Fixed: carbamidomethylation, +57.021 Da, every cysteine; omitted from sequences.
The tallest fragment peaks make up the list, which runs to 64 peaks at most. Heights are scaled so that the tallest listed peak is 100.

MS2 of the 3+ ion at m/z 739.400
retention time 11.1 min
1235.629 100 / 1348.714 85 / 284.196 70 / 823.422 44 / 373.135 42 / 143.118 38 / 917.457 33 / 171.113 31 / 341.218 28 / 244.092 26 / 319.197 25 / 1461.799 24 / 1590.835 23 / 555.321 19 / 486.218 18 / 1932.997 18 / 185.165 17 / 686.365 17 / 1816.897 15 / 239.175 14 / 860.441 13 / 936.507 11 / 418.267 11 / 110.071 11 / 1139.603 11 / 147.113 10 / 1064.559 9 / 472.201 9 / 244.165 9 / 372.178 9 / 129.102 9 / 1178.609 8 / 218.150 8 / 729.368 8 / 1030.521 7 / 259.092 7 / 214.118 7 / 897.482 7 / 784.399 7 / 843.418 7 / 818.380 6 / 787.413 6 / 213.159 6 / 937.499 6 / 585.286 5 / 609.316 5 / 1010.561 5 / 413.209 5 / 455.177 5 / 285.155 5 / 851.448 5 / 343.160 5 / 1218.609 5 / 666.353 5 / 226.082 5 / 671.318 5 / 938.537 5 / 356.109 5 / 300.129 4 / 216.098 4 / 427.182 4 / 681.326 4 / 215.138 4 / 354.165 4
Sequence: GLLVNEEILGNQIHMHVTAK (99%)
Formula: C97H162N28O29S; Monoisotopic mass: 2215.1783 Da; Share of listed intensity explained: 80%; Backbone bonds with an ion: 17 of 19; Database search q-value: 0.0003; Neutral mass: 2215.178 Da
Peak assignments:
110.071 → Imm-H
129.102 → y1-H2O
143.118 → a2
147.113 → y1
171.113 → b2
185.165 → LV-CO internal
213.159 → LV internal
214.118 → VN internal
216.098 → NE-CO internal
218.150 → y2
226.082 → NE-H2O internal
244.092 → NE internal
259.092 → EE internal
284.196 → b3
285.155 → LGN internal
300.129 → GNQ internal
319.197 → y3
343.160 → VNE internal
354.165 → EEI-H2O internal
372.178 → EEI internal
373.135 → NEE internal
418.267 → y4
472.201 → VNEE internal
486.218 → NEEI internal
555.321 → y5
666.353 → y12-NH3²⁺
686.365 → y6
787.413 → y14-NH3²⁺
823.422 → y7
851.448 → b8-NH3
860.441 → y15²⁺
936.507 → y8
1064.559 → y9
1178.609 → y10
1218.609 → y11-NH3
1235.629 → y11
1348.714 → y12
1461.799 → y13
1590.835 → y14
1816.897 → y16-NH3
1932.997 → y17

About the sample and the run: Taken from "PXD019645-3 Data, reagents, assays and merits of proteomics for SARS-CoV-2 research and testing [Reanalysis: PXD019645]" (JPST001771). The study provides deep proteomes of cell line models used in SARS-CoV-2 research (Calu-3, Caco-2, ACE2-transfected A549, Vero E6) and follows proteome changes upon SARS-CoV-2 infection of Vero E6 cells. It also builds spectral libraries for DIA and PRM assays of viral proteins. Proteins were cut into peptides with trypsin. The data come from Orbitrap Fusion Lumos.